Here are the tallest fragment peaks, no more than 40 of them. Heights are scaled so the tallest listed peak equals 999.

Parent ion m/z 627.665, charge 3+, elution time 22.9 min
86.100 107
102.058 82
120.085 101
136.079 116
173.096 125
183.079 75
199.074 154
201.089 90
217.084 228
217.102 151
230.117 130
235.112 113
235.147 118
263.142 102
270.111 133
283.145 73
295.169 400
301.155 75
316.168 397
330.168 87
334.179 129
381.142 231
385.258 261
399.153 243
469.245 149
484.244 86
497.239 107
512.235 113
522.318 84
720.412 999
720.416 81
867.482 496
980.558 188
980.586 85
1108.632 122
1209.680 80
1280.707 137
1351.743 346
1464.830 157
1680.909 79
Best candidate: EASEIAATQLFPTHPIR - 0.99
Molecular formula: C84H133N23O26; Bonds covered: 11 of 16; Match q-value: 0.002; Observed mass: 1879.973 Da; Residues the ladder does not order: E1-A2, S3-E4, P12-T13, P15-R17
Matched peaks: 385.258 = y3, 522.318 = y4, 720.416 = y6, 867.482 = y7, 980.558 = y8, 1108.632 = y9, 1209.680 = y10, 1280.707 = y11, 1351.743 = y12, 1464.830 = y13, 1680.909 = y15, 201.089 = b2, 183.079 = b2-H2O, 270.111 = b3-H2O, 399.153 = b4-H2O, 512.235 = b5-H2O, 173.096 = a2, 330.168 = int. SEI

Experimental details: Biological source: Schistosoma haematobium. Sample conditions: run type: fraction series; strain: Egyptian strain; extract: OFFGEL fraction, trypsin digest; fraction: 8. Enzyme: trypsin. The mass spectrometer was TripleTOF 5600.